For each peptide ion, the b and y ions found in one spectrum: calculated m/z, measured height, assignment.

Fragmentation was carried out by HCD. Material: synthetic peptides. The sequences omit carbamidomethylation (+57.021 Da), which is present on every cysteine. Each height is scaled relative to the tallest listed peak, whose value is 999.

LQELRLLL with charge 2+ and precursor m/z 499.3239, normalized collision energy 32
- 132.102: 80 (y1)
- 242.150: 210 (b2)
- 245.186: 40 (y2)
- 320.692: 60 (b5(2+))
- 371.193: 30 (b3)
- 377.235: 50 (b6(2+))
- 433.777: 210 (b7(2+))
- 442.782: 20 (y7(2+))
- 514.371: 80 (y4)
- 627.455: 250 (y5)
- 640.378: 100 (b5)
- 753.462: 150 (b6)
- 756.498: 999 (y6)
- 866.546: 70 (b7)
- 884.556: 270 (y7)

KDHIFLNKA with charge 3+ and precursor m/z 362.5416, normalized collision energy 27
- 191.098: 90 (b3(2+))
- 218.150: 450 (y2)
- 244.129: 100 (b2)
- 247.640: 30 (b4(2+))
- 296.676: 110 (y5(2+))
- 321.174: 90 (b5(2+))
- 332.193: 559 (y3)
- 353.218: 30 (y6(2+))
- 377.716: 50 (b6(2+))
- 381.188: 999 (b3)
- 421.748: 40 (y7(2+))
- 434.737: 50 (b7(2+))
- 445.277: 739 (y4)
- 479.261: 210 (y8(2+))
- 494.272: 320 (b4)
- 498.785: 10 (b8(2+))
- 592.345: 699 (y5)
- 641.341: 90 (b5)
- 705.429: 70 (y6)
- 754.425: 40 (b6)
- 868.468: 20 (b7)

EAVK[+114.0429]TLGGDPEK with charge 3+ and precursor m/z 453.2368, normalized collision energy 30
- 147.113: 70 (y1)
- 201.087: 60 (b2)
- 276.155: 40 (y2)
- 301.643: 10 (y6(2+))
- 358.185: 20 (y7(2+))
- 373.208: 609 (y3)
- 488.235: 40 (y4)
- 529.777: 40 (y9(2+))
- 545.257: 90 (y5)
- 579.312: 30 (y10(2+))
- 602.278: 999 (y6)
- 643.341: 10 (b5)
- 715.362: 170 (y7)
- 816.410: 90 (y8)

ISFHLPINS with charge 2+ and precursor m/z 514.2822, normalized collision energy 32
- 106.050: 210 (y1)
- 201.123: 90 (b2)
- 220.093: 340 (y2)
- 430.230: 140 (y4)
- 485.251: 999 (b4)
- 598.335: 839 (b5)
- 695.388: 360 (b6)
- 808.472: 370 (b7)
- 914.473: 60 (y8)

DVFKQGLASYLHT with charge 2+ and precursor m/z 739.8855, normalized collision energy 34
- 215.103: 450 (b2)
- 257.124: 999 (y2)
- 362.171: 90 (b3)
- 370.208: 200 (y3)
- 430.237: 10 (b8(2+))
- 490.266: 30 (b4)
- 533.272: 80 (y4)
- 559.304: 100 (y10(2+))
- 618.325: 140 (b5)
- 620.304: 130 (y5)
- 632.838: 50 (y11(2+))
- 675.346: 40 (b6)
- 680.356: 20 (b12(2+))
- 691.341: 110 (y6)
- 788.430: 30 (b7)
- 804.425: 30 (y7)
- 859.467: 30 (b8)
- 861.446: 260 (y8)
- 946.499: 40 (b9)
- 989.505: 100 (y9)
- 1109.563: 30 (b10)
- 1117.600: 90 (y10)
- 1222.647: 40 (b11)
- 1264.668: 30 (y11)

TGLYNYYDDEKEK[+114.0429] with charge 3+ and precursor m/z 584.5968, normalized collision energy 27
- 131.081: 120 (y1(2+))
- 159.076: 280 (b2)
- 261.156: 170 (y1)
- 272.160: 440 (b3)
- 381.685: 40 (y5(2+))
- 390.198: 130 (y2)
- 435.224: 130 (b4)
- 439.199: 60 (y6(2+))
- 518.293: 200 (y3)
- 520.730: 140 (y7(2+))
- 549.267: 280 (b5)
- 602.262: 150 (y8(2+))
- 647.336: 250 (y4)
- 659.283: 100 (y9(2+))
- 712.330: 539 (b6)
- 740.815: 270 (y10(2+))
- 746.317: 30 (b12(2+))
- 762.363: 460 (y5)
- 797.357: 120 (y11(2+))
- 825.868: 50 (y12(2+))
- 877.390: 999 (y6)
- 990.420: 30 (b8)
- 1040.453: 519 (y7)
- 1105.447: 30 (b9)
- 1203.516: 180 (y8)
- 1317.559: 50 (y9)

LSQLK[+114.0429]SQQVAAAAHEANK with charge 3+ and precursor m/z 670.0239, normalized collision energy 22
- 329.182: 10 (b3)
- 442.266: 10 (b4)
- 514.280: 10 (b8(2+))
- 563.814: 10 (b9(2+))
- 598.294: 10 (y5)
- 662.834: 60 (y13(2+))
- 669.331: 90 (y6)
- 670.370: 999 (b12(2+))
- 684.404: 20 (b5)
- 740.369: 20 (y7)
- 783.903: 50 (y14(2+))
- 811.406: 30 (y8)
- 840.445: 40 (y15(2+))
- 882.443: 40 (y9)
- 904.474: 10 (y16(2+))
- 947.990: 10 (y17(2+))

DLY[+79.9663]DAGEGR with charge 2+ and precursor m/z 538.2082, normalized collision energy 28
- 175.119: 30 (y1)
- 229.118: 210 (b2)
- 232.140: 140 (y2)
- 361.183: 50 (y3)
- 418.204: 290 (y4)
- 424.153: 10 (y7(2+))
- 472.148: 100 (b3)
- 480.695: 130 (y8(2+))
- 489.242: 330 (y5)
- 587.175: 60 (b4)
- 604.269: 450 (y6)
- 847.298: 999 (y7)

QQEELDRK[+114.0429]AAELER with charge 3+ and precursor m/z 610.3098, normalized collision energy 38
- 175.119: 539 (y1)
- 257.124: 50 (b2)
- 304.162: 70 (y2)
- 417.246: 340 (y3)
- 543.804: 450 (y8(2+))
- 546.288: 220 (y4)
- 601.318: 500 (y9(2+))
- 617.325: 529 (y5)
- 642.321: 40 (b10(2+))
- 657.860: 559 (y10(2+))
- 688.362: 360 (y6)
- 722.381: 609 (y11(2+))
- 786.902: 999 (y12(2+))
- 850.932: 170 (y13(2+))
- 899.422: 60 (b7)
- 930.500: 160 (y7)

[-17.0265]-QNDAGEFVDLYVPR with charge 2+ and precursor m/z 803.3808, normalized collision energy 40
- 175.119: 420 (y1)
- 226.082: 240 (b2)
- 272.172: 909 (y2)
- 341.109: 999 (b3)
- 371.240: 300 (y3)
- 412.146: 599 (b4)
- 469.168: 380 (b5)
- 534.303: 170 (y4)
- 598.210: 230 (b6)
- 647.388: 500 (y5)
- 745.279: 50 (b7)
- 762.414: 380 (y6)
- 861.483: 260 (y7)
- 1008.551: 340 (y8)
- 1137.594: 60 (y9)
- 1194.615: 170 (y10)

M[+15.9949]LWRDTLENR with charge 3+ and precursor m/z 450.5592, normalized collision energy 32
- 175.119: 270 (y1)
- 261.127: 40 (b2)
- 266.148: 20 (y4(2+))
- 289.162: 310 (y2)
- 359.671: 20 (b5(2+))
- 410.195: 10 (b6(2+))
- 418.204: 450 (y3)
- 452.236: 170 (y7(2+))
- 531.289: 220 (y4)
- 545.275: 999 (y8(2+))
- 601.817: 390 (y9(2+))
- 632.336: 110 (y5)
- 718.334: 20 (b5)
- 747.363: 110 (y6)
- 819.382: 50 (b6)

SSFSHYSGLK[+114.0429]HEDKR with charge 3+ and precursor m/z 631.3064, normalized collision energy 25
- 175.071: 50 (b2)
- 175.119: 90 (y1)
- 303.214: 639 (y2)
- 322.140: 20 (b3)
- 342.675: 70 (y5(2+))
- 409.172: 50 (b4)
- 418.241: 30 (y3)
- 463.744: 70 (y6(2+))
- 546.231: 60 (b5)
- 547.283: 50 (y4)
- 548.797: 50 (y8(2+))
- 592.313: 140 (y9(2+))
- 604.788: 50 (b10(2+))
- 673.318: 60 (b11(2+))
- 673.844: 350 (y10(2+))
- 684.342: 150 (y5)
- 709.294: 60 (b6)
- 737.839: 40 (b12(2+))
- 742.374: 390 (y11(2+))
- 785.890: 390 (y12(2+))
- 795.353: 999 (b13(2+))
- 859.424: 370 (y13(2+))
- 902.940: 20 (y14(2+))
- 966.432: 60 (b9)
- 1208.569: 40 (b10)

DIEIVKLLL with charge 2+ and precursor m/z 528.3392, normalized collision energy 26
- 132.102: 500 (y1)
- 229.118: 899 (b2)
- 245.186: 140 (y2)
- 293.220: 10 (y5(2+))
- 349.708: 20 (b6(2+))
- 358.161: 699 (b3)
- 406.250: 20 (b7(2+))
- 414.284: 30 (y7(2+))
- 462.792: 10 (b8(2+))
- 470.826: 20 (y8(2+))
- 471.245: 210 (b4)
- 486.365: 390 (y4)
- 570.313: 150 (b5)
- 585.433: 689 (y5)
- 698.408: 40 (b6)
- 698.517: 490 (y6)
- 811.492: 420 (b7)
- 827.560: 999 (y7)
- 924.576: 210 (b8)